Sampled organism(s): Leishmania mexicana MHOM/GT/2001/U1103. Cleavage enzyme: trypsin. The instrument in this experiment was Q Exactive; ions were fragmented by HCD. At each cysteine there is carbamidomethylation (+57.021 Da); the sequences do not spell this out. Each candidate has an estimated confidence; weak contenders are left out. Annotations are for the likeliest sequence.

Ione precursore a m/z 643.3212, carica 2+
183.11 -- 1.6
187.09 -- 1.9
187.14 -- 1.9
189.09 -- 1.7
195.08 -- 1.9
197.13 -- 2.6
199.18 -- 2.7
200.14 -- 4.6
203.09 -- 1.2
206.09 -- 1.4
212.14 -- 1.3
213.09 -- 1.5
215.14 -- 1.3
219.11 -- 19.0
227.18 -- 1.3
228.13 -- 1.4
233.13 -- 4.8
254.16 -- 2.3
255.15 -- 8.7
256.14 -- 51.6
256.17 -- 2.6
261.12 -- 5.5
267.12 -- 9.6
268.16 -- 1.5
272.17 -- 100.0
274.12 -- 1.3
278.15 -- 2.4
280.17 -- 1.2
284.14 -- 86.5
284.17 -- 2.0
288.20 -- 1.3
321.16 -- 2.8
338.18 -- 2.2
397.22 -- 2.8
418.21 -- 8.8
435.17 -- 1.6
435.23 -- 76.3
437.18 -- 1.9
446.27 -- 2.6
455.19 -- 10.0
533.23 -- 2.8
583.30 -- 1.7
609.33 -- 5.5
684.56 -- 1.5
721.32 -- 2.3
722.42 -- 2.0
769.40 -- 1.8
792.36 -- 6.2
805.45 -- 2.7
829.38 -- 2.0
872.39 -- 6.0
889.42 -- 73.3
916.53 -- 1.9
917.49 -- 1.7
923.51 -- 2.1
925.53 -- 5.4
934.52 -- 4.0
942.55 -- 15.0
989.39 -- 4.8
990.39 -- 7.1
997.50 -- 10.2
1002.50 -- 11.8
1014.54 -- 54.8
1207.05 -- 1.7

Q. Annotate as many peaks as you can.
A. 338.18 is y2 +YR | 435.23 is y3 +P | 721.32 is y6 +GND | 792.36 is y7 +A | 889.42 is y8 +P | 1002.50 is y9 +I | 284.14 is b2 +PW | 397.22 is b3 +I | 321.16 is y2-NH3 | 418.21 is y3-NH3 | 533.23 is y4-NH3 | 872.39 is y8-NH3 | 256.14 is a2 | 213.09 is int DP | 233.13 is int PY-CO | 261.12 is int PY | 455.19 is int PAGND

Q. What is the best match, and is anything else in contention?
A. PWIPAGNDPYR
Probability correct: 0.99

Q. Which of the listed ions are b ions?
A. b2 and b3.

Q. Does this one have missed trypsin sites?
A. There are none.